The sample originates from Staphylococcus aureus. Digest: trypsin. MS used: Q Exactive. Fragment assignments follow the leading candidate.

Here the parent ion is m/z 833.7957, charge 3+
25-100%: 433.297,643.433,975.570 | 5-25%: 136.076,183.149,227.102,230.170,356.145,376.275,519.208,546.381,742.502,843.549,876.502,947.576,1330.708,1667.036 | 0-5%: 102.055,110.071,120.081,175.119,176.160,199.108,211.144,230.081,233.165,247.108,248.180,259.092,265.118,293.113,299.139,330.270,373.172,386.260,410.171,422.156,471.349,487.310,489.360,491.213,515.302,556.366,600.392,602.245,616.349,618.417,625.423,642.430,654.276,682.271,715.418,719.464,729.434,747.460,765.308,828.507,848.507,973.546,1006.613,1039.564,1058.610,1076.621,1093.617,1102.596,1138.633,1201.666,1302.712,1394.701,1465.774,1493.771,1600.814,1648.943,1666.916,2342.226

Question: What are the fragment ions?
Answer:
ion	m/z
y1 +K[+229.1629]	376.28
y2 +G	433.30
y3 +L	546.38
y4 +P	643.43
y5 +V	742.50
y6 +T	843.55
y7 +Y	1006.61
b3 +FLK[+229.1629]	618.42
b4 +E	747.46
b5 +E	876.50
b6 +V	975.57
b8 +PE	1201.67
b9 +E	1330.71
b10 +Y	1493.77
y4-H2O	625.42
a2	233.17
a4	719.46
a5	848.51
a6	947.58
a9	1302.71
a10	1465.77
int PL-CO	183.15
int PE-CO	199.11
int PL	211.14
int PE	227.10
int YT-H2O	247.11
int EE	259.09
int YT	265.12
int EY	293.11
int PEE	356.15
int EEY	422.16
int LK[+229.1629]	471.35
int K[+229.1629]E	487.31
int PEEY	519.21
int LK[+229.1629]E	600.39
int K[+229.1629]EE	616.35
int PEEYY	682.27
int K[+229.1629]EEV	715.42
int LK[+229.1629]EE	729.43
imm E	102.06
imm F	120.08
imm Y	136.08
tag ion	230.17

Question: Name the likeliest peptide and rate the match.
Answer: {"FLK[+229.1629]EEVPEEYYTVPLGK[+229.1629]": 0.99}